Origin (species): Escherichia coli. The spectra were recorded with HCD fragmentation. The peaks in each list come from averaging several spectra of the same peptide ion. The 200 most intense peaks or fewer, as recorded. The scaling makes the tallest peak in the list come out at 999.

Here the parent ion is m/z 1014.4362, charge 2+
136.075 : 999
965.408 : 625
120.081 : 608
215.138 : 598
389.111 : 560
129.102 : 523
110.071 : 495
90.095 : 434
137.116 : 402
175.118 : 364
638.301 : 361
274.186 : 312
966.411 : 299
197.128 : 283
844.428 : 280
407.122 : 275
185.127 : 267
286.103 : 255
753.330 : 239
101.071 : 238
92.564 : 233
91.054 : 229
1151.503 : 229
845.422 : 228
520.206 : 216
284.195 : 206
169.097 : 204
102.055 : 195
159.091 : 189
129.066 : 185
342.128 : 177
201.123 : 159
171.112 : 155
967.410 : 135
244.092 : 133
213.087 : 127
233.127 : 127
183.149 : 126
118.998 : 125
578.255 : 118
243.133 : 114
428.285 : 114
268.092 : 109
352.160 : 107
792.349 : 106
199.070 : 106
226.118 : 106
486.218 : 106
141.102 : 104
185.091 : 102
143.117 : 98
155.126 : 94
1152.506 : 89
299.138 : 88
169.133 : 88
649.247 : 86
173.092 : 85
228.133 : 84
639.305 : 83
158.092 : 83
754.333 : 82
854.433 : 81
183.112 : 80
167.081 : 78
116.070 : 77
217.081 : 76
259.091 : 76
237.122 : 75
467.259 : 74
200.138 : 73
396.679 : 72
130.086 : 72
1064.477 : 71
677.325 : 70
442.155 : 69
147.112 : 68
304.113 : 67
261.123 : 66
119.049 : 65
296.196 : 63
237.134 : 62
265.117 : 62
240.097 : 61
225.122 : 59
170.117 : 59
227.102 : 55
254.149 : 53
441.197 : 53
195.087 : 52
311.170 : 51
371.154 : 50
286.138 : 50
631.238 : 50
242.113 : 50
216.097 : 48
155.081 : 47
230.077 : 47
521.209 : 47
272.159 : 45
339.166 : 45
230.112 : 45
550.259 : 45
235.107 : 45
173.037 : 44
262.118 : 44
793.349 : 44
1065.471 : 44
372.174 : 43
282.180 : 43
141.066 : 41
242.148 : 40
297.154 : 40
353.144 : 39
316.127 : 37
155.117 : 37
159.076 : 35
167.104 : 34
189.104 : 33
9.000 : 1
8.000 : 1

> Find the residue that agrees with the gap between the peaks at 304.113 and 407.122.
The interval measures 103.009 and matches cysteine (C), residue mass 103.009.

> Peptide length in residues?
17 residues.

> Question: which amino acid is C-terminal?
R = arginine.

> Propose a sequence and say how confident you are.
* [+42.0106]-SSSCIEEVSVPDDNWYR 99%

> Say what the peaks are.
- 102.055: a1
- 136.075: imm(Y)
- 158.092: y1-NH3
- 159.091: imm(W)
- 175.118: y1
- 199.070: b2-H2O
- 217.081: b2
- 286.103: b3-H2O
- 304.113: b3
- 372.174: IEE internal
- 389.111: b4-H2O
- 407.122: b4
- 442.155: PDDN internal
- 520.206: b5
- 521.209: b5 13C
- 631.238: b6-H2O
- 638.301: y4
- 639.305: y4 13C
- 649.247: b6
- 753.330: y5
- 754.333: y5 13C
- 965.408: y7
- 966.411: y7 13C
- 967.410: y7 13C2
- 1064.477: y8
- 1065.471: y8 13C
- 1151.503: y9
- 1152.506: y9 13C

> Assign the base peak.
What appears at m/z 136.075 is imm(Y), namely the immonium ion of tyrosine.

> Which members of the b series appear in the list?
b2, b3, b4, b5 and b6.

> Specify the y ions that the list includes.
y1, y4, y5, y7, y8 and y9.

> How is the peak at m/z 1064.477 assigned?
Peak m/z 1064.477 -> y8: the last 8 residues (VPDDNWYR), charge 1+.